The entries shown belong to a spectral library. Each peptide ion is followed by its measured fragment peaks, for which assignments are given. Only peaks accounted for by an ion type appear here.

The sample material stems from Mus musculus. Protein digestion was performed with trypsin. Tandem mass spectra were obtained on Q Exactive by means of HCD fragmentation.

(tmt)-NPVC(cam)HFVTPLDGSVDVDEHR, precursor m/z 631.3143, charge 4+
110.072 100 imm. H
120.081 23 imm. F
133.043 10 imm. C(cam)
158.093 9 y1-NH3
159.113 11 int. SV-CO
175.119 63 y1
183.150 38 int. PL-CO
187.108 22 int. SV
211.144 17 int. PL
215.103 9 int. VD
230.171 54 whole tag
294.167 7 y2-H2O
312.178 53 y2
326.171 26 int. PLD
344.213 42 b1
383.192 6 int. PLDG
419.216 71 b5²⁺
441.221 38 y3
441.266 8 b2
492.751 65 b6²⁺
512.341 8 a3
540.337 43 b3
542.285 33 b7²⁺
556.248 33 y4
583.803 68 b8-H2O²⁺
592.809 29 b8²⁺
655.316 32 y5
672.370 9 a4
700.366 53 b4
770.343 47 y6
837.425 22 b5
984.491 9 b6
1083.561 7 b7
Probability: 0.99

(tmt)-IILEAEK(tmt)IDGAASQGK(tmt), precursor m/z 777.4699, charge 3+
101.071 3 imm. Q
230.170 100 whole tag
315.260 19 a1
343.255 32 b1
376.276 12 y1
428.344 3 a2
433.298 13 y2
456.339 16 b2
561.357 4 y3
569.423 9 b3
628.405 6 b7²⁺
643.398 4 int. K(tmt)IDG
648.389 8 y4
684.948 2 b8²⁺
698.466 11 b4
716.932 3 y10²⁺
719.427 6 y5
769.506 4 b5
770.973 2 b10²⁺
771.466 3 prec-H2O³⁺
806.491 3 b11²⁺
816.970 3 y12²⁺
847.485 23 y7
881.493 3 y13²⁺
898.547 4 b6
938.037 3 y14²⁺
938.536 3 y14²⁺+i
962.512 7 y8
994.579 4 y15²⁺
995.077 6 y15²⁺+i
1075.594 2 y9
Probability: 0.99

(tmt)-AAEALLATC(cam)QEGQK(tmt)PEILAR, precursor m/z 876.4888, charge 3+
101.071 4 imm. Q
133.043 5 imm. C(cam)
158.092 8 y1-NH3
175.119 33 y1
185.128 4 int. AL
201.087 5 int. AE
227.103 9 int. PE
229.129 5 y2-NH3
230.170 100 whole tag
246.156 8 y2
262.086 3 int. TC(cam)
272.124 6 int. AEA
273.212 18 a1
289.096 4 int. C(cam)Q
301.207 34 b1
340.187 9 int. PEI
342.214 4 y3-NH3
344.250 6 a2
359.240 9 y3
372.244 20 b2
472.325 23 y4
473.292 9 a3
501.287 44 b3
528.344 4 y7²⁺
543.347 4 int. GQK(tmt)
544.331 4 a4
572.324 60 b4
620.882 20 y9²⁺
657.414 9 a5
685.408 73 b5
698.419 38 y6
798.492 34 b6
869.528 19 b7
870.818 7 prec-NH3³⁺
915.494 4 y14²⁺
952.566 4 b8-H2O
965.528 6 b14²⁺
970.583 6 b8
1055.680 6 y7
1164.131 4 y19²⁺
1227.174 3 b19²⁺
1240.760 11 y9
1369.801 6 y10
Probability: 0.99

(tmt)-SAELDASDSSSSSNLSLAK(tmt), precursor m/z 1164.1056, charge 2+
230.170 100 whole tag
289.208 12 a1
317.203 36 b1
376.276 71 y1
388.239 38 b2
447.313 45 y2
489.287 26 a3
517.282 71 b3
560.397 20 y3
602.372 5 a4
630.364 13 b4
647.429 30 y4
745.392 95 b5
816.430 13 b6
1018.489 23 b8
1087.516 6 b9-H2O
1309.715 11 y11
Probability: 0.99

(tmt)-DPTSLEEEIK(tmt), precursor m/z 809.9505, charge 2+
102.056 4 imm. E
171.113 2 int. PT-CO
199.108 2 int. PT
201.124 2 int. SL
230.170 88 whole tag
259.093 2 int. EE
345.197 100 b1
376.276 58 y1
442.251 2 b2
489.360 28 y2
515.302 2 a3
543.299 5 b3
600.395 2 y3-H2O
612.319 2 b4-H2O
618.403 15 y3
630.329 6 b4
657.311 2 int. PTSLEE
715.418 5 a5
725.404 5 b5-H2O
743.415 6 b5
747.445 12 y4
800.948 2 prec-H2O²⁺
858.474 2 y5-H2O
872.457 11 b6
876.487 9 y5
989.573 6 y6
1001.498 8 b7
1076.604 5 y7
1130.545 10 b8
1243.629 2 b9
1256.696 2 y9-H2O
1274.702 22 y9
Probability: 0.99